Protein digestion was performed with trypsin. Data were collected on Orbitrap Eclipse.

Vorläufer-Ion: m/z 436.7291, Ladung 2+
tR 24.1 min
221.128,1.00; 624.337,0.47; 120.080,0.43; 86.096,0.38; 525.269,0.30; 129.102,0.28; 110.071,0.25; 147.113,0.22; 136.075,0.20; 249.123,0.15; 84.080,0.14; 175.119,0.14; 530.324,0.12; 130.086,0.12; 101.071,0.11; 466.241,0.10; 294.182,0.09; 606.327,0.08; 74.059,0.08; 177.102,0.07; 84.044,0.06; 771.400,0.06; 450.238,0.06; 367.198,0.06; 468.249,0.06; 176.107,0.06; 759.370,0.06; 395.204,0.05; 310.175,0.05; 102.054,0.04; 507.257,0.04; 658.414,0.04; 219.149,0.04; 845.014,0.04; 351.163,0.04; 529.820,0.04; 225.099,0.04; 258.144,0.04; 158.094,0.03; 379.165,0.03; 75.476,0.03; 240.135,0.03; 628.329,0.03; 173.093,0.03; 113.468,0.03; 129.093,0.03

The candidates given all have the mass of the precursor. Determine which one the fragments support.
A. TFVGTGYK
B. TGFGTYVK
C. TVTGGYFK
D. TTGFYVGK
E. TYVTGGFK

A, peptide TFVGTGYK. Matched b and y ion counts: 8 for A, 2 for B, 3 for C, 2 for D and 3 for E.

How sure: 99%
Peak annotations: 147.11 is y1, 310.18 is y2, 367.20 is y3, 468.25 is y4, 525.27 is y5, 624.34 is y6, 771.40 is y7, 249.12 is b2, 129.10 is y1-H2O, 130.09 is y1-NH3, 450.24 is y4-H2O, 507.26 is y5-H2O, 606.33 is y6-H2O, 74.06 is a1, 221.13 is a2, 240.14 is VGT-H2O internal, 258.14 is VGT internal, 84.08 is Imm-K-NH3, 120.08 is Imm-F, 136.08 is Imm-Y